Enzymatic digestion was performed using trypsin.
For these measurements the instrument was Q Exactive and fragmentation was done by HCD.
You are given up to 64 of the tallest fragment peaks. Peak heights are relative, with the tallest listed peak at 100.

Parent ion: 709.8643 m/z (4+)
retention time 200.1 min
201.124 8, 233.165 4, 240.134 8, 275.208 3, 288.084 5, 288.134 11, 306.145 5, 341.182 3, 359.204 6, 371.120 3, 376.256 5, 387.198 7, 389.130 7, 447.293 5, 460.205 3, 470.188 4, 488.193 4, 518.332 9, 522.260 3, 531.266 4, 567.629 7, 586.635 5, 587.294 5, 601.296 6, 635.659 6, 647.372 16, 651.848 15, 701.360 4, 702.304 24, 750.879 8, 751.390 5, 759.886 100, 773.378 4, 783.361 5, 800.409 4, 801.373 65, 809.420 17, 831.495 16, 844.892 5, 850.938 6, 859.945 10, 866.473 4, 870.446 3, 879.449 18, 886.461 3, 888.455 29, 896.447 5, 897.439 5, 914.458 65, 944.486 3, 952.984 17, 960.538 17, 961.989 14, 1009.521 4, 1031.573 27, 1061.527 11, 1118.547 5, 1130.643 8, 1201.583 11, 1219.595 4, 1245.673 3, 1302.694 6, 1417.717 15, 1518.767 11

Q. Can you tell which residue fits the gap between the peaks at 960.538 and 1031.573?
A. Observed 71.035, residue mass 71.037, matched to alanine (A).

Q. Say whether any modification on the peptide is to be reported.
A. Yes. The peptide carries the following: deamidation on N15.

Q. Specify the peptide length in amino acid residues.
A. Number of residues: 28.

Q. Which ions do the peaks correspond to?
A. y2 at 275.208; y3 at 376.256; y4 at 447.293; y5 at 518.332; y6 at 647.372; y8 at 831.495; y9 at 960.538; y10 at 1031.573; y11 at 1130.643; y12 at 1245.673; y13 at 1302.694; y13²⁺ at 651.848; y14 at 1417.717; y15 at 1518.767; y15²⁺ at 759.886; y16²⁺ at 809.420; y17²⁺ at 859.945; y18²⁺ at 888.455; y19²⁺ at 961.989; b7 at 702.304; b8 at 801.373; b9 at 914.458; b10 at 1061.527; b10²⁺ at 531.266; b11 at 1118.547; b12 at 1219.595; b27³⁺ at 897.439; y15-H2O²⁺ at 750.879; y16-H2O²⁺ at 800.409; y17-H2O²⁺ at 850.938; y18-H2O²⁺ at 879.449; y19-H2O²⁺ at 952.984; y20-H2O²⁺ at 1009.521; b2-NH3 at 240.134; b3-NH3 at 341.182; b8-H2O at 783.361; b9-H2O at 896.447; b10-H2O²⁺ at 522.260; b12-H2O at 1201.583; b12-H2O²⁺ at 601.296; b14-H2O²⁺ at 701.360; b17-H2O²⁺ at 844.892; a8 at 773.378; a9 at 886.461; internal TV at 201.124; internal GDD at 288.084; internal FGT-H2O at 288.134; internal FGT at 306.145; internal TN[Deamidated]GD at 389.130

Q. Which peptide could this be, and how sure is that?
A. KQTGGDDVLFGTVTN[Deamidated]GDVAEAIEAATKK
Confidence: confident, 99%

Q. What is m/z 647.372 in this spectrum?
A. Assignment for m/z 647.372: y6, i.e. the last 6 residues (EAATKK), charge 1+.

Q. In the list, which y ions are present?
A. y2, y3, y4, y5, y6, y8, y9, y10, y11, y12, y13, y14, y15, y16, y17, y18 and y19.